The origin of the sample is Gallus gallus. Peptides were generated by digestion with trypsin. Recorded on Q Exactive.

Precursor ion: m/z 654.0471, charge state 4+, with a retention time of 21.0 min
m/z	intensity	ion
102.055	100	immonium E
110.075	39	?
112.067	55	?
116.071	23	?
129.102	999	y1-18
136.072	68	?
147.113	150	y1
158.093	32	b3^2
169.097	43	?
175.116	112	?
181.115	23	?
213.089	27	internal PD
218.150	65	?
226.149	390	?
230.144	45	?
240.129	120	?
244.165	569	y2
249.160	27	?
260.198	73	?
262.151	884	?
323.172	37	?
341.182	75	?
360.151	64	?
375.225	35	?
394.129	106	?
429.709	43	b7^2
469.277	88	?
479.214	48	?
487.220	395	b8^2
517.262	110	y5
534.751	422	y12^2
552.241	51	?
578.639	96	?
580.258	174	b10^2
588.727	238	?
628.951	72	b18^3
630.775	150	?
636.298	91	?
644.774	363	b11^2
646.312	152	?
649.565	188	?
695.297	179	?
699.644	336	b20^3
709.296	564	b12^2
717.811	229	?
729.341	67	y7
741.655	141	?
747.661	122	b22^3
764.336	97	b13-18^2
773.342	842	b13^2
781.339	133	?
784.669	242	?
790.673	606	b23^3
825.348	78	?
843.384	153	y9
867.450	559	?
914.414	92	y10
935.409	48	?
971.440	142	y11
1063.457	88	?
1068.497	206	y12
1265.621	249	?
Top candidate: RGTEREEDGEEEKPGAGGPDGSEPK 99%
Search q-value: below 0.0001
Organism: Gallus gallus
Measured neutral mass: 2612.159 Da